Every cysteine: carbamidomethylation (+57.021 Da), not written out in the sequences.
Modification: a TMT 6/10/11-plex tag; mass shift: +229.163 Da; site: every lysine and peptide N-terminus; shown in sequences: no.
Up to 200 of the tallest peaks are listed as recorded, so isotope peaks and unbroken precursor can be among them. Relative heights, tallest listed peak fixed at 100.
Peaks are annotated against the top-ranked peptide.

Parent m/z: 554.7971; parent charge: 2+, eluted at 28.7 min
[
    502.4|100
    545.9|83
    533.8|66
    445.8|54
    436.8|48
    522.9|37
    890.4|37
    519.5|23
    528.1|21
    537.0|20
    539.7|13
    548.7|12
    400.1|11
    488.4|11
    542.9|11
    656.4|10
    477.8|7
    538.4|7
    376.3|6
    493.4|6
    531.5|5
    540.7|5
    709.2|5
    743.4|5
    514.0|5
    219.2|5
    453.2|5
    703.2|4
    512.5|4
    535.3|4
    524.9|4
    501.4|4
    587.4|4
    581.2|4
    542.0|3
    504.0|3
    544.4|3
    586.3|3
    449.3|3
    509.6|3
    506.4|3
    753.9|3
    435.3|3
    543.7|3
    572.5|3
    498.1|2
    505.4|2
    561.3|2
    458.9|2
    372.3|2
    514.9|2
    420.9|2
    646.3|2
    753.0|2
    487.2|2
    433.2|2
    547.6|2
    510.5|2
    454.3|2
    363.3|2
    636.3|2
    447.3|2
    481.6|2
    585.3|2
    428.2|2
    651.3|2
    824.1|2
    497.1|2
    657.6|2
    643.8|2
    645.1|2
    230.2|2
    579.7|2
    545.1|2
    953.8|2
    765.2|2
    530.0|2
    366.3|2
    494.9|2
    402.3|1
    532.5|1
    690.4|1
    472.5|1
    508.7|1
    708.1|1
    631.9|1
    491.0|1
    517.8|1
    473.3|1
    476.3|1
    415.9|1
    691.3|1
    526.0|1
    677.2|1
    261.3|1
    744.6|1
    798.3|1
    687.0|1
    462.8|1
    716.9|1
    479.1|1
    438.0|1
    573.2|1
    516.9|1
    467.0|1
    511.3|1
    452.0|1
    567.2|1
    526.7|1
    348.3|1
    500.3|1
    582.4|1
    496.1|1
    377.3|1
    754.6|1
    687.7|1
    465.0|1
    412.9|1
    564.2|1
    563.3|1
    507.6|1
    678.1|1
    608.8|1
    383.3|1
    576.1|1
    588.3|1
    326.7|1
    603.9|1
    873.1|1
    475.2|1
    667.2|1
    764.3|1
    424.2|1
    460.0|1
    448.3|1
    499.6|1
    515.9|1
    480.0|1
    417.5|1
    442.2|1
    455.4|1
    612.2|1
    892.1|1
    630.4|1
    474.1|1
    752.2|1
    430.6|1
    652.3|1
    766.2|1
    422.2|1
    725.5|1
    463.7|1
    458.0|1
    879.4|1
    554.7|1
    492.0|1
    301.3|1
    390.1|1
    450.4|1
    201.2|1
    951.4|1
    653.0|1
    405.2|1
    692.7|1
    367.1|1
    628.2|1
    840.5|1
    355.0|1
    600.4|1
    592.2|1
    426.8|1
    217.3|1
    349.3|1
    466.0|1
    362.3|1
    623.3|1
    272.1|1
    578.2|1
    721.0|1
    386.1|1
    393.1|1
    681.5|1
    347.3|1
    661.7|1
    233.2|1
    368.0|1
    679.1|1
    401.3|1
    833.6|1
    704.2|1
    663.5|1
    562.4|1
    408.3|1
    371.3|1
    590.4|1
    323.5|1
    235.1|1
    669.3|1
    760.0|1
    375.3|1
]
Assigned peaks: 219.2: y2+ +LS; 453.2: y4+ +SM[Oxidation]; 581.2: y5+ +Q; 709.2: y6+ +Q; 400.1: b2+ +AV; 528.1: b3+ +Q; 656.4: b4+ +Q; 743.4: b5+ +S; 890.4: b6+ +M[Oxidation]; 372.3: a2+; 545.9: prec-H2O++; 454.3: y4+ M+1; 744.6: b5+ M+1
Proposed peptide: AVQQSM[Oxidation]LS
Probability correct: 99%
Modified residues: oxidation on M6; Calculated monoisotopic mass: 1107.5797 Da; Bonds covered: 5 of 7; Protein: Tax1-binding protein 3 (TAX1BP3, O14907); Protein positions: 117-124; Taxon: Homo sapiens; Observed mass: 1107.580 Da; Residues whose order the peaks leave open: A1-V2, L7-S8

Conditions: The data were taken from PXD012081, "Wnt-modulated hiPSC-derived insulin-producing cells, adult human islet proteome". Sample origin: Homo sapiens. Sample details: run type: fraction series; material: hiPSC-derived pancreatic endocrine cells and adult pancreatic islets (mixed in TMT pool); extract: basic pH reversed-phase peptide fraction. Digested with trypsin. Which instrument and fragmentation? Orbitrap Fusion and CID. MS2 resolution: low (0.5 m/z tolerance).